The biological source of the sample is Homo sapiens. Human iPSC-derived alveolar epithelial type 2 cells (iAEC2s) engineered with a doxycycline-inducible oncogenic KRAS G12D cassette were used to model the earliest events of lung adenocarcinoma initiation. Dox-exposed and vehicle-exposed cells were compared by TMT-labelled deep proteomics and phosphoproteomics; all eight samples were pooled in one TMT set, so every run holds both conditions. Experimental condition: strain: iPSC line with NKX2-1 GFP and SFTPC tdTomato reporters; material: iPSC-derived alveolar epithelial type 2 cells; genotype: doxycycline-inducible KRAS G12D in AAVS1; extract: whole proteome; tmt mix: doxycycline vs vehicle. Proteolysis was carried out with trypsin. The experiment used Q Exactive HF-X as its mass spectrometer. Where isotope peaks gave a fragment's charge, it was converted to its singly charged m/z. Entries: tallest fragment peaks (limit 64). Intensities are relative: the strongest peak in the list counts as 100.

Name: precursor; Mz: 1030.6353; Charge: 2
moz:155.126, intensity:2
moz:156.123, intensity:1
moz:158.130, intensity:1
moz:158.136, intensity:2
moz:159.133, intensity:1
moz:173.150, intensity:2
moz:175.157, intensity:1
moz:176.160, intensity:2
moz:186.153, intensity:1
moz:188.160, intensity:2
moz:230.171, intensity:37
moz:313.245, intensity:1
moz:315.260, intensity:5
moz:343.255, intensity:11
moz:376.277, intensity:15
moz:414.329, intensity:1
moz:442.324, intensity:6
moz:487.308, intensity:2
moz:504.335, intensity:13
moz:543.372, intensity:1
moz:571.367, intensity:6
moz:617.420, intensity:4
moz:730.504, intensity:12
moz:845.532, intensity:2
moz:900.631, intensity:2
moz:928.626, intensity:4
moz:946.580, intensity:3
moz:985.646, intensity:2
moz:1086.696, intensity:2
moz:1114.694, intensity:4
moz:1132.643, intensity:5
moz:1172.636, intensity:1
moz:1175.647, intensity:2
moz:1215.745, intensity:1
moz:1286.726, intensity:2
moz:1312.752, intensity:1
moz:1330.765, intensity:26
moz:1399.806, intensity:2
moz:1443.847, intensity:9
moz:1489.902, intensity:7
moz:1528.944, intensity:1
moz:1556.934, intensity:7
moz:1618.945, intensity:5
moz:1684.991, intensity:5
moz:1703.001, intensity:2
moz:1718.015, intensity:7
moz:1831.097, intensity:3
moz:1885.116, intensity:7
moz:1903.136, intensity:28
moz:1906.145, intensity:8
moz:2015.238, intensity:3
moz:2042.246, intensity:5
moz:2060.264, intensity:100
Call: [+229.1629]-LVEK[+229.1629]GETDLIQK[+229.1629] (very high)
PTMs: a TMT 6/10/11-plex tag on the N-terminus, a TMT 6/10/11-plex tag on K4 and a TMT 6/10/11-plex tag on K12; Molecular formula: C84[13C]12H165N18[15N]3O27; Mass error: +3.1 ppm; Explained intensity: 79%; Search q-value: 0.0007; From protein: Leucine-rich PPR motif-containing protein, mitochondrial (LRPPRC, P42704); Position in protein: 865-876
Peak identities: intact tag at 230.171 | a1+ at 315.260 | b1+ at 343.255 | y1+ at 376.277 | a2+ at 414.329 | b2+ at 442.324 | y2-NH3+ at 487.308 | y2+ at 504.335 | a3+ at 543.372 | b3+ at 571.367 | y3+ at 617.420 | y4+ at 730.504 | y5+ at 845.532 | a4+ at 900.631 | b4+ at 928.626 | y6+ at 946.580 | b5+ at 985.646 | a6+ at 1086.696 | b6+ at 1114.694 | y8+ at 1132.643 | b7+ at 1215.745 | b8-H2O+ at 1312.752 | b8+ at 1330.765 | b9+ at 1443.847 | y9+ at 1489.902 | a10+ at 1528.944 | b10+ at 1556.934 | y10+ at 1618.945 | b11+ at 1684.991 | y11+ at 1718.015 | precursor+ at 2060.264